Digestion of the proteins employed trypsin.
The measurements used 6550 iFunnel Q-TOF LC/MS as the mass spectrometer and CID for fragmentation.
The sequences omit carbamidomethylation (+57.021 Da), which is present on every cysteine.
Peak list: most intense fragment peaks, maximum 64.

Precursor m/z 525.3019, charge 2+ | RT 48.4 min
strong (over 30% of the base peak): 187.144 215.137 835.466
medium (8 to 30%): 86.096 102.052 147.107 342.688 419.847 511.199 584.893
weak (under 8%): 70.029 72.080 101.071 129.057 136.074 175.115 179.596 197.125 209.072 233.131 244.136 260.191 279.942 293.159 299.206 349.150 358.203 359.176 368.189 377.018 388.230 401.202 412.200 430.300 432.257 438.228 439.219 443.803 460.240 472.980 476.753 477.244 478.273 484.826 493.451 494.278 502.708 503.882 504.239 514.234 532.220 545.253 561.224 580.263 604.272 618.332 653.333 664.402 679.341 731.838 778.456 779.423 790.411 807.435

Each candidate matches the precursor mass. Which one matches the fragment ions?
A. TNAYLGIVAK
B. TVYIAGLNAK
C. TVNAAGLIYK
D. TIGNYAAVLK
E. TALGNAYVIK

TIGNYAAVLK, candidate D. b and y ions with a match: 1 for A, 0 for B, 1 for C, 6 for D and 1 for E.

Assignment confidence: confident, 98%
Peak labels: 72.080 is immonium V | 86.096 is immonium L/I | 136.074 is immonium Y | 187.144 is a2 | 197.125 is b2-H2O | 215.137 is b2 | 349.150 is internal NYA | 368.189 is b4-H2O | 430.300 is y4 | 664.402 is y6 | 778.456 is y7 | 790.411 is b8 | 835.466 is y8